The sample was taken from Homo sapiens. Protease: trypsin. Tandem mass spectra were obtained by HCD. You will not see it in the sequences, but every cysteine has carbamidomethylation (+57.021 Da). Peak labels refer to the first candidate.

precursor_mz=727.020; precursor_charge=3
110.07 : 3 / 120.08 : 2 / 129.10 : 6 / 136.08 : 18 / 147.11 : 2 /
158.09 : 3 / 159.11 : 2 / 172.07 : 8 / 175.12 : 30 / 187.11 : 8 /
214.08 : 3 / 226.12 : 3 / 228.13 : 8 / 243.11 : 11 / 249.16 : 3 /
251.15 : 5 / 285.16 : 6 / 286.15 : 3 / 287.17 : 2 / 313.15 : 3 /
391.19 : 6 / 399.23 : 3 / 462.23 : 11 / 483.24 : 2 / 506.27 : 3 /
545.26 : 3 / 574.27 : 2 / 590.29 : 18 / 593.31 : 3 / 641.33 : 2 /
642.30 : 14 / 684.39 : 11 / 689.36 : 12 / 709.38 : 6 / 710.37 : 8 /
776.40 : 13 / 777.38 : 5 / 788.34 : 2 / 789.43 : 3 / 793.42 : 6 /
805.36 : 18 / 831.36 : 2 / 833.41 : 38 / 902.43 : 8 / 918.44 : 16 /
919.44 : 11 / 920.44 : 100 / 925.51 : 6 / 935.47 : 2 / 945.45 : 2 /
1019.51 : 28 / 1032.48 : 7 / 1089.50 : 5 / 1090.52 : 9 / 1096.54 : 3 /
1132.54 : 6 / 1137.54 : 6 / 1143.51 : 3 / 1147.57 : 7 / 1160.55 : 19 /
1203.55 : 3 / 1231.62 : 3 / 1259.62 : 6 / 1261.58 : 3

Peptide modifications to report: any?
No modifications to list.

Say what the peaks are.
175.12	y1
391.19	y3
462.23	y4
590.29	y5
689.36	y6
776.40	y7
833.41	y8
920.44	y9
1019.51	y10
1147.57	y12
243.11	b2
642.30	b5
805.36	b6
918.44	b7
1032.48	b8
1089.50	b9
545.26	b9++
1160.55	b10
1259.62	b11
945.45	b18++
158.09	y1-NH3
902.43	y9-H2O
788.34	b6-NH3
1143.51	b10-NH3
1231.62	a11
159.11	VS-CO internal
172.07	NG internal
187.11	VS internal
228.13	LN internal
285.16	LNG internal
136.08	imm Y

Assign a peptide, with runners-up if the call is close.
NQRQDYLNGAVSGSVQATDR
Confidence: confident, 99%

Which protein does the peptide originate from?
Ubiquitin-conjugating enzyme E2 Q1 (UBE2Q1, Q7Z7E8), residues 236 to 255.

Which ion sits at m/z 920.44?
m/z 920.44 represents y9, namely the last 9 residues (SGSVQATDR), charge 1+.

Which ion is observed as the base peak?
m/z 920.44 is due to y9, that is, the last 9 residues (SGSVQATDR), charge 1+.